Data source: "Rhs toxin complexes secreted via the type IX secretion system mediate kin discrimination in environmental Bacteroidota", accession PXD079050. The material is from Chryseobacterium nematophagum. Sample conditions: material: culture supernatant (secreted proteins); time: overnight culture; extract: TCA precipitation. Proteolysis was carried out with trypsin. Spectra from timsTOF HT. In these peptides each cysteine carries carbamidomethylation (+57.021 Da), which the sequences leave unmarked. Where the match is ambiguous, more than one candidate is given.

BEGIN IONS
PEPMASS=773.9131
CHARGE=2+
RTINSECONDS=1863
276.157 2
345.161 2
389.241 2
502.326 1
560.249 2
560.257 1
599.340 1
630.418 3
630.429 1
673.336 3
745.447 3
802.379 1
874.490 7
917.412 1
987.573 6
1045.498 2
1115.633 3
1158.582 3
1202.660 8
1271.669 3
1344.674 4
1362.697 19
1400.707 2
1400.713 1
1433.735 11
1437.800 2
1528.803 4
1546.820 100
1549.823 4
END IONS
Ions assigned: y(2) at 276.157, y(3) at 389.241, y(4) at 502.326, y(5) at 630.418, y(6) at 745.447, y(7) at 874.490, y(8) at 987.573, y(9) at 1115.633, y(10) at 1202.660, y(11) at 1362.697, y(12) at 1433.735, b(3) at 345.161, b(5) at 560.249, b(6) at 673.336, b(7) at 802.379, b(8) at 917.412, b(9) at 1045.498, b(10) at 1158.582, b(11) at 1271.669, b(12) at 1400.707, y(11)-H2O at 1344.674, precursor at 1546.820
Interpretation: LACSQIEDKIIEK (confidence 0.99)
Formula: C66H115N17O23S | Monoisotopic mass: 1545.8072 Da | Precursor error: +2.8 ppm | Intensity explained: 92% | Backbone bonds with an ion: 12 of 12 | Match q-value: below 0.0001 | From protein: Acetyl-coenzyme A carboxylase carboxyl transferase subunit alpha (accA, A0A3M7L618) | Order taken from the database: none